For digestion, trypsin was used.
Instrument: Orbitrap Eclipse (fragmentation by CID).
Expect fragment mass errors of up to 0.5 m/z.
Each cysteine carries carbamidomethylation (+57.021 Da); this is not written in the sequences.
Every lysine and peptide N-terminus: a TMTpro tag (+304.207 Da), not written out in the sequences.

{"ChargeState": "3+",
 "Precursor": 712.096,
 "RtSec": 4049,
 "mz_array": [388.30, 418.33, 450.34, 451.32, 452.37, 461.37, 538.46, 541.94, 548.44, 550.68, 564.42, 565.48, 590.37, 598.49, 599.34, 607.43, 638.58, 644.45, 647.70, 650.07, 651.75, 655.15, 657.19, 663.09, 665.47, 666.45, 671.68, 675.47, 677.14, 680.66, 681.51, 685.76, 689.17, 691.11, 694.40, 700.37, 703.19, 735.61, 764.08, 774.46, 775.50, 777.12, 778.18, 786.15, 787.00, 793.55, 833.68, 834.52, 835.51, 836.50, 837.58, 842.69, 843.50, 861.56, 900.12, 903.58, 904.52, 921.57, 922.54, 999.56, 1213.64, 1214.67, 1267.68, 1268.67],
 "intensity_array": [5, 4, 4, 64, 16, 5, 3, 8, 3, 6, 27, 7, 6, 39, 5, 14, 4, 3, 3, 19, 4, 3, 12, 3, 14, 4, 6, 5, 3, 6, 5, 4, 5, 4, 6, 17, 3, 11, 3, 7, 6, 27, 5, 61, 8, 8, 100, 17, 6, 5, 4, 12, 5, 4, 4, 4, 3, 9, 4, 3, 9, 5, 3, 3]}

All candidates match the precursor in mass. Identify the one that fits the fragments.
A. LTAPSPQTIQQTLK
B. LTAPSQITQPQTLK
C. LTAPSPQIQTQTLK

The answer is A, LTAPSPQTIQQTLK. Number of matched b and y ions: 12 for A, 8 for B and 9 for C.

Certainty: 0.99
What each peak is: b1 at 418.33, y1 at 451.32, y1 isotope at 452.37, y2 at 564.42, y2 isotope at 565.48, b3 at 590.37, b9-H2O^2 at 598.49, b9^2 at 607.43, y3 at 665.47, y3 isotope at 666.45, b11^2 at 735.61, b5 at 774.46, b12-H2O^2 at 777.12, b12^2 at 786.15, y4 at 793.55, b13-H2O^2 at 833.68, b13^2 at 842.69, y5-H2O at 903.58, y5 at 921.57, y5 isotope at 922.54, b7 at 999.56, b9 at 1213.64, b9 isotope at 1214.67